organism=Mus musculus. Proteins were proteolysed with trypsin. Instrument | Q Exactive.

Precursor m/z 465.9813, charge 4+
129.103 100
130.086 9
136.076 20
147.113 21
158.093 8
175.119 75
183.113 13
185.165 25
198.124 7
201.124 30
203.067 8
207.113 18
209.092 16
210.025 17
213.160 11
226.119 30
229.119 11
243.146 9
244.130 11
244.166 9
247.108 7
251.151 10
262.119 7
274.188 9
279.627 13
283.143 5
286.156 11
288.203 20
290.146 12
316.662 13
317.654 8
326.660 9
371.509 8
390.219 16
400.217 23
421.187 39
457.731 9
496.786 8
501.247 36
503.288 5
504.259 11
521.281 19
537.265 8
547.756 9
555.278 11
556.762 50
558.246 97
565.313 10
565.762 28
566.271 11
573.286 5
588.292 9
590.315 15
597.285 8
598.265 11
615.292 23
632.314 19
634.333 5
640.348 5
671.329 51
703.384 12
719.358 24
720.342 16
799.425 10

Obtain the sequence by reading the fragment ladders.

The precursor's neutral mass is 1859.896 Da, given m/z 465.9813 and charge 4+.

Stepping through the y ions from the C-terminus, beginning from water plus a proton (19.018):
y1 175.119: +156.101 = R
y2 290.146: +115.027 = D
y3 421.187: +131.041 = M
y4 558.246: +137.059 = H
y5 671.329: +113.083 = L/I
y6 799.425: +128.096 = K
Beyond the last y ion, up to the whole peptide (MH+): 1061.48 = a gap of unknown composition

b ions, from the N-terminus, starting at a proton (1.007):
b2 243.146: +242.139 = a gap that may be E + L/I, or K + N (this step gives no order)
b3 390.219: +147.073 = F
b4 504.259: +114.040 = N
b5 632.314: +128.055 = Q

From b 632.314, y 799.425 and the neutral mass: 430.17 = a gap of unknown composition

These singly charged ions give only part of the sequence: [242.139 Da]FNQ[430.17 Da]KLHMDR. Read L as L or I.

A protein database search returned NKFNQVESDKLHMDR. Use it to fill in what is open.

NK accounts for the 242.139 gap (calc. 242.138).
VESD accounts for the 430.17 gap (calc. 430.170).
Peptide mass: 1859.895 Da (calculated).

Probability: 0.99
Explained peaks:
* 558.25 = y4
* 175.12 = y1
* 671.33 = y5
* 556.76 = y9-H2O++
* 421.19 = y3
* 501.25 = y8++
* 226.12 = b2-NH3
* 201.12 = int(VE-CO)
* 565.76 = y9++
* 400.22 = y6++
* 632.31 = b5
* 390.22 = b3
* 316.66 = b5++
* 279.63 = y4++
* 290.15 = y2
* 504.26 = b4
* 229.12 = int(VE)
* 244.13 = int(DK)
* 251.15 = int(LH)
* 799.43 = y6
* 243.15 = b2
* 457.73 = y7++
* 158.09 = y1-NH3
* 203.07 = int(SD)
* 262.12 = int(FN)